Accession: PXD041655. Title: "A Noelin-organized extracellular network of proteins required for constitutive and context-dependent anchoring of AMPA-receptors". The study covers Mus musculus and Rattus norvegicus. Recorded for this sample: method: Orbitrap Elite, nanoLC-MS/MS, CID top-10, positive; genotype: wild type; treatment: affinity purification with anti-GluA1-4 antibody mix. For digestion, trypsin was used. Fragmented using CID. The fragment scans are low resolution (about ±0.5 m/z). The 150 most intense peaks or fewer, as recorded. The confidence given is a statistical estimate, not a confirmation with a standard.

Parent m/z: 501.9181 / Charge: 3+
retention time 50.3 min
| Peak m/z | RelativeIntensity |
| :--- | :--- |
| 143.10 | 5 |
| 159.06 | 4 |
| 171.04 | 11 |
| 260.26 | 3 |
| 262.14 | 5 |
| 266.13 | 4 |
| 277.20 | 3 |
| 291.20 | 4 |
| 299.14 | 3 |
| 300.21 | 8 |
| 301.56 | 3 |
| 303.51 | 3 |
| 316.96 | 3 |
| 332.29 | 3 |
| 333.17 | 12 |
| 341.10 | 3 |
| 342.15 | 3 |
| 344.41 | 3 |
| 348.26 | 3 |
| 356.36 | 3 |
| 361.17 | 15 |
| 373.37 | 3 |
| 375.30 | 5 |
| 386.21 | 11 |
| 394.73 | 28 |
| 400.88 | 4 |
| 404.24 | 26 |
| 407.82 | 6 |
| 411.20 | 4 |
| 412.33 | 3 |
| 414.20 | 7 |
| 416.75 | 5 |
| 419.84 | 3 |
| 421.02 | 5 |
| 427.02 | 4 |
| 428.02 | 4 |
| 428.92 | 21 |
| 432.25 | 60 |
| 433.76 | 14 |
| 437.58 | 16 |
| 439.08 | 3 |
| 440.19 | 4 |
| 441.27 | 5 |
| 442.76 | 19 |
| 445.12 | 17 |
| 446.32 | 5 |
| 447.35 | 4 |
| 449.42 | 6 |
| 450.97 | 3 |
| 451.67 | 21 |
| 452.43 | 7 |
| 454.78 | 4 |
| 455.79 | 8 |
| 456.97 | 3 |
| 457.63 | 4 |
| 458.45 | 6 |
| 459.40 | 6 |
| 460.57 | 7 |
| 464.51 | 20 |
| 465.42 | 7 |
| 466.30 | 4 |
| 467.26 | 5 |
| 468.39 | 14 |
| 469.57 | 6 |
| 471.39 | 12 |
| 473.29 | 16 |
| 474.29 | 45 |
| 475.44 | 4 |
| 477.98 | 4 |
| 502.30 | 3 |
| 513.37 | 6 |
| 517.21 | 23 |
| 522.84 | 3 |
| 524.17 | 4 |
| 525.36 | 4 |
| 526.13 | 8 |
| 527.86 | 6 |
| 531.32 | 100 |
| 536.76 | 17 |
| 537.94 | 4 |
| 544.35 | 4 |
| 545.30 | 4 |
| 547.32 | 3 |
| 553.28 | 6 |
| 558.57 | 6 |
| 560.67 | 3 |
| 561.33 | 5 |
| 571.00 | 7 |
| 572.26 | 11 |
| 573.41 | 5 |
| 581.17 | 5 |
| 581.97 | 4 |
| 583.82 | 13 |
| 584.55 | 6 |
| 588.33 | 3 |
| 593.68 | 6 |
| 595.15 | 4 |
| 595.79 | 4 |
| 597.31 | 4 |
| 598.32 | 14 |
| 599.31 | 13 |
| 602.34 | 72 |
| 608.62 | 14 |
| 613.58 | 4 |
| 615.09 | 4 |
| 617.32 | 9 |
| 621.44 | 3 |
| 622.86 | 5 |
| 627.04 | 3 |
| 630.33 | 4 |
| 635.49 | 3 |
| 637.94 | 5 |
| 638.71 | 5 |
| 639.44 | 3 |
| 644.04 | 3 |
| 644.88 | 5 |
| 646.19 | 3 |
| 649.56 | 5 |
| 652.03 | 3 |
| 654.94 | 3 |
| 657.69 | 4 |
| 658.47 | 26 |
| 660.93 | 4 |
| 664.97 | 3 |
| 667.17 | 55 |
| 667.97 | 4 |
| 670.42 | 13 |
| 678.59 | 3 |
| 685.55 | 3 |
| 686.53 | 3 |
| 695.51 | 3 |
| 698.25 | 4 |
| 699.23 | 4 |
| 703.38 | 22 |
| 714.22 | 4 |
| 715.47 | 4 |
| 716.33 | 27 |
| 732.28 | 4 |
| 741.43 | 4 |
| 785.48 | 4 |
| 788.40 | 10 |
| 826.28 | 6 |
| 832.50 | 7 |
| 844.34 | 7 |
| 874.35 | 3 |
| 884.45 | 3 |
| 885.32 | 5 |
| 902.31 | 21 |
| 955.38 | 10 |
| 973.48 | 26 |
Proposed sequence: AVGNSDGDWAVATLK (prob. 0.99)
Formula: C65H102N18O23
Calculated monoisotopic mass: 1502.7365 Da
Error: -2.7 ppm
Bond coverage: 6 of 14
Taxon: Mus musculus
Interpreted peaks:
a2 143.10
imm(W) 159.06
b2 171.04
y3 361.17
y7^2 394.73
y4 432.25
b9-18^2 442.76
b9^2 451.67
y5 531.32
b11^2 536.76
b12^2 572.26
y6 602.34
y13-18^2 658.47
y13^2 667.17
b14-18^2 670.42
b8 716.33
y7 788.40
b9 902.31
b10-18 955.38
b10 973.48